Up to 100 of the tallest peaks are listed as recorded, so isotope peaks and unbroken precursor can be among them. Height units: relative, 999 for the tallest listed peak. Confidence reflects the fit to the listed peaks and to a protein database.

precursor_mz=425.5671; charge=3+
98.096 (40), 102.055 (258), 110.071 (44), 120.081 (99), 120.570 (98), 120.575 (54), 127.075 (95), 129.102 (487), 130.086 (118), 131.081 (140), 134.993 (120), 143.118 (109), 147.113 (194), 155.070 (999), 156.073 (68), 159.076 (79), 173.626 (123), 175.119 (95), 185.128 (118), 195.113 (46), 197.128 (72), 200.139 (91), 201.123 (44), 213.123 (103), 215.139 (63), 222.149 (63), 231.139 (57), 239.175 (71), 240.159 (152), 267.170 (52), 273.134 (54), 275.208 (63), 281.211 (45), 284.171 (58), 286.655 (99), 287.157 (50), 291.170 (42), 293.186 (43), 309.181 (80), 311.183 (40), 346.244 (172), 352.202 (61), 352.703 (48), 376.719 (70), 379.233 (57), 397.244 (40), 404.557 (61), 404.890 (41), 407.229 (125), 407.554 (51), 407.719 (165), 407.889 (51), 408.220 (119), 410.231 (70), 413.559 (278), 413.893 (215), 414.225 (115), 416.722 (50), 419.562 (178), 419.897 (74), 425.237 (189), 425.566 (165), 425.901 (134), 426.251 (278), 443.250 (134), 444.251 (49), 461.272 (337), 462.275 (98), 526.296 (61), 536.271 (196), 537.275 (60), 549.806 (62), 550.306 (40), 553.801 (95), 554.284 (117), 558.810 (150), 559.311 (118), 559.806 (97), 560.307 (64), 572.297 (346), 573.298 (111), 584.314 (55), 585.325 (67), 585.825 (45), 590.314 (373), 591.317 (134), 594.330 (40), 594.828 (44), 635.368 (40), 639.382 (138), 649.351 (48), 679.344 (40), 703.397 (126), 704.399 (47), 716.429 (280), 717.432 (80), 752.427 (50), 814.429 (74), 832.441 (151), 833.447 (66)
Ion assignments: no assignments
ID: no peptide assigned
Neutral mass: 1273.679 Da

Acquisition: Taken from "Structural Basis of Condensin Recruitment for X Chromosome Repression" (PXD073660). Organism of origin: Caenorhabditis elegans. Sample conditions: treatment: BS3 cross-linking; dose: 0.5 mM BS3; extract: in-gel trypsin digest of cross-linked bands. Proteins were cut into peptides with trypsin. Data were collected on Orbitrap Ascend.